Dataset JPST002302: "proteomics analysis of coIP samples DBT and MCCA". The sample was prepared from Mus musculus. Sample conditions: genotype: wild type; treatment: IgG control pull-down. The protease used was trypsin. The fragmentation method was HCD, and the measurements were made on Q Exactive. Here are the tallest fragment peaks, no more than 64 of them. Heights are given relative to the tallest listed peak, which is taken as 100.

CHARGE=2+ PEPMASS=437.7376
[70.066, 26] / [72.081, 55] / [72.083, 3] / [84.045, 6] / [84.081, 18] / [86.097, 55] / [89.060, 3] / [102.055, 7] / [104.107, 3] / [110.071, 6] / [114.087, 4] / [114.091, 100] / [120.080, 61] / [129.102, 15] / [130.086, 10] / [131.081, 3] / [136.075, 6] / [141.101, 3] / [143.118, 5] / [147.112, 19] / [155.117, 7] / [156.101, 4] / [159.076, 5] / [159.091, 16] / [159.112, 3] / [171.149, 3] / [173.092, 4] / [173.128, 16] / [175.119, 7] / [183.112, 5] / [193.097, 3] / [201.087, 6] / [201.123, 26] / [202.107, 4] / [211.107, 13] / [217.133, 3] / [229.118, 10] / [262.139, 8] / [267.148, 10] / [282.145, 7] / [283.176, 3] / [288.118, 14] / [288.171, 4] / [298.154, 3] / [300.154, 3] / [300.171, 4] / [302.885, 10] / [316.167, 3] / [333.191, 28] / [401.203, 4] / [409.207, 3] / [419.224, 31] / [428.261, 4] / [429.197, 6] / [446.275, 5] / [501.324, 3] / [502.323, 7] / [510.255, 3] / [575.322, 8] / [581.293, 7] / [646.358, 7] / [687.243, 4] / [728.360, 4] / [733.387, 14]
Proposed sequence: (+42.01)-VSAEIWK (45%); alternatively (+42.01)-VSAELWK (45%)
Fragment matches, taking the likeliest candidate: imm. V (72.08), imm. E-H2O (84.05), imm. K-NH3 (84.08), imm. L/I (86.10), imm. E (102.06), a1 (114.09), y1-H2O (129.10), y1-NH3 (130.09), int. SA-CO (131.08), y1 (147.11), int. SA (159.08), imm. W (159.09), int. AE-CO (173.09), int. AE (201.09), a2 (201.12), b2-H2O (211.11), b2 (229.12), b3-H2O (282.15), int. SAE (288.12), b3 (300.15), int. IW (300.17), y2-NH3 (316.17), y2 (333.19), a4 (401.20), b4 (429.20), y3 (446.28), y4 (575.32), y5 (646.36), b6 (728.36), y6 (733.39)